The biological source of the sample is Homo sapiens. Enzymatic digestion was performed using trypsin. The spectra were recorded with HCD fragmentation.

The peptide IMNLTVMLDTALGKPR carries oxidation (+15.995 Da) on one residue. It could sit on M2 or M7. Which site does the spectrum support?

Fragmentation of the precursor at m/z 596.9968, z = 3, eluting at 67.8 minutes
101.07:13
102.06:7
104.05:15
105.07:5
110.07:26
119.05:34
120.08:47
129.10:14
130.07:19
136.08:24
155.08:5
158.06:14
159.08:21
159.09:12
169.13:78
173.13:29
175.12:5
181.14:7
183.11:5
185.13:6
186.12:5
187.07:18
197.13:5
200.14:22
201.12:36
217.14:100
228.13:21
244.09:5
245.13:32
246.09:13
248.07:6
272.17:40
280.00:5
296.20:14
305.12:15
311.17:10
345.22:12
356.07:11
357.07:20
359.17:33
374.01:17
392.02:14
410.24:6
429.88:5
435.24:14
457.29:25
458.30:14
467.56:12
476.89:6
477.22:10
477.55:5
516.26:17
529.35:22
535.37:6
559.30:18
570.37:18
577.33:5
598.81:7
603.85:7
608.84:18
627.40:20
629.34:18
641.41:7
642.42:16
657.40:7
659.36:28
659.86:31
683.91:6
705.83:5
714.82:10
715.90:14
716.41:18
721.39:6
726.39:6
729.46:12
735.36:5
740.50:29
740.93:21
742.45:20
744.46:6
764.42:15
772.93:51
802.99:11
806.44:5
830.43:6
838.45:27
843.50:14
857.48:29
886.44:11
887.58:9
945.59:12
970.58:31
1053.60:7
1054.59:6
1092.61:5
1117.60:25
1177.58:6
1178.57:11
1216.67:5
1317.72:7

On the basis of b2 at 245.13, b3 at 359.17 and y14++ at 772.93, the site that fits is M7, not M2. It sits on M7: IMNLTVM[Oxidation]LDTALGKPR.

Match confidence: very strong, 99%
What each peak is:
immonium M: 104.05
y1: 175.12
a2: 217.14
b2: 245.13
y2: 272.17
b3: 359.17
y4: 457.29
y10++: 559.30
y5: 570.37
y11++: 608.84
y6: 641.41
y12++: 659.36
y12++ 13C: 659.86
y13-CH4SO++: 683.91
y13++: 715.90
y13++ 13C: 716.41
y14-CH4SO++: 740.93
y7: 742.45
y14-NH3++: 764.42
y14++: 772.93
y15-CH4SO++: 806.44
y15++: 838.45
y8: 857.48
y9: 970.58
y10-CH4SO: 1053.60
y10: 1117.60
y11: 1216.67
y12: 1317.72